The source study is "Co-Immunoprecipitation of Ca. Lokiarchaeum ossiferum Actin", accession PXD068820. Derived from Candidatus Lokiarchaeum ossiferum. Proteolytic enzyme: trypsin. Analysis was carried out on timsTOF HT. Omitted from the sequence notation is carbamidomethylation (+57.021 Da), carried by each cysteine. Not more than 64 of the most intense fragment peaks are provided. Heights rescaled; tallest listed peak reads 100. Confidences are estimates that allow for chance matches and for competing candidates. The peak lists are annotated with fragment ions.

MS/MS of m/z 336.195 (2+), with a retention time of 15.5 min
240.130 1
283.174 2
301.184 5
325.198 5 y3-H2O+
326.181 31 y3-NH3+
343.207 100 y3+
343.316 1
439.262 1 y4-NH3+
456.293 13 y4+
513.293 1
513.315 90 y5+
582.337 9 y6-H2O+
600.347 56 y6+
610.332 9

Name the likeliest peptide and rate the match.
ASGIPAR - high

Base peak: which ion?
Peak at m/z 343.207, assigned y3+: the last 3 residues (PAR), charge 1+.

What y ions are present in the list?
y3, y4, y5 and y6.

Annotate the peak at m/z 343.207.
m/z 343.207 = y3+; the last 3 residues (PAR), charge 1+.

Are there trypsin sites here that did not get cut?
Zero missed sites.